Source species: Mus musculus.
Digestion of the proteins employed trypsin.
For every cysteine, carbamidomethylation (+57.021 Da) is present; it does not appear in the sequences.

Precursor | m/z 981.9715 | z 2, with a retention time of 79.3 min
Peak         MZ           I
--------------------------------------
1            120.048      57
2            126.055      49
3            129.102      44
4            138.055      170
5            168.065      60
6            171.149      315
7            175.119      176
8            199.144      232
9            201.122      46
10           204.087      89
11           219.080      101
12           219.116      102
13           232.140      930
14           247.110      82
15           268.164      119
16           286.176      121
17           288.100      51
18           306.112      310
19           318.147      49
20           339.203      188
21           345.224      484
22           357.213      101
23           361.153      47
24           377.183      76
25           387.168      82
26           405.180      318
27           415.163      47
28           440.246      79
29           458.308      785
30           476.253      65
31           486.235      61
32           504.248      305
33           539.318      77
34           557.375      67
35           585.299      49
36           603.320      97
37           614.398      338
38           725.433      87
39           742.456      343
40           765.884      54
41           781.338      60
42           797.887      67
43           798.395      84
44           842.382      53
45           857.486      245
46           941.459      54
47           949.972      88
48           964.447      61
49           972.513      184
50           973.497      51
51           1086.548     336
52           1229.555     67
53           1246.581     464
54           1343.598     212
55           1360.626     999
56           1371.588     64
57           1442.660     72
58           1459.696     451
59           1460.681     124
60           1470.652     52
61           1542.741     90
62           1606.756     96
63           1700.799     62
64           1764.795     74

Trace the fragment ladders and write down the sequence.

Taking the precursor at m/z 981.9715 with its charge of 2+, we get a neutral mass of 1961.928 Da.

Start at 19.018 (water plus a proton) and follow the y series from the C-terminus:
y1 175.119: +156.101 = R
y2 232.140: +57.021 = G
y3 345.224: +113.084 = L/I
y4 458.308: +113.084 = L/I
y5 557.375: +99.067 = V
y6 614.398: +57.023 = G
y7 742.456: +128.058 = Q
y8 857.486: +115.030 = D
y9 972.513: +115.027 = D
y10 1086.548: +114.035 = N
y11 1246.581: +160.033 = C(+57.02)
y12 1360.626: +114.045 = N
y13 1459.696: +99.070 = V
y ion 1764.795: +305.099 = residues left unassigned
The last y ion falls 198.14 short of MH+, which corresponds to possibly V + V

b ladder, read from the N-terminal end, beginning with a proton (1.007):
b2 199.144: +198.137 = possibly V + V
b3 286.176: +87.032 = S
b4 357.213: +71.037 = A
b5 504.248: +147.035 = M(+15.99)
b6 603.320: +99.072 = V

Sequence with mass gaps: <gap 198.137>SAM[+15.9949]VNCNDDQGVLLGR. Mass does not tell L from I, so L stands for either.

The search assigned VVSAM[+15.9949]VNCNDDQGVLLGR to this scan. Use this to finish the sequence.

198.137: VV, 198.137 by calculation
Peptide mass: 1961.930 Da (calculated).

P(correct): 99%
Ion assignments: 175.119 y1+, 232.140 y2+, 345.224 y3+, 458.308 y4+, 557.375 y5+, 614.398 y6+, 742.456 y7+, 857.486 y8+, 972.513 y9+, 1086.548 y10+, 1246.581 y11+, 1360.626 y12+, 1459.696 y13+, 1764.795 y16+, 199.144 b2+, 286.176 b3+, 357.213 b4+, 504.248 b5+, 603.320 b6+, 725.433 y7-NH3+, 1229.555 y11-NH3+, 1343.598 y12-NH3+, 1442.660 y13-NH3+, 1542.741 y14-CH4SO+, 1700.799 y16-CH4SO+, 268.164 b3-H2O+, 339.203 b4-H2O+, 486.235 b5-H2O+, 539.318 b6-CH4SO+, 171.149 a2+, 476.253 a5+, 949.972 precursor-CH4SO++, 219.080 internal-AM[+15.9949], 219.116 internal-M[+15.9949]V-CO, 247.110 internal-M[+15.9949]V, 288.100 internal-SAM[+15.9949]-H2O, 306.112 internal-SAM[+15.9949], 318.147 internal-AM[+15.9949]V, 361.153 internal-M[+15.9949]VN, 405.180 internal-VSAM[+15.9949]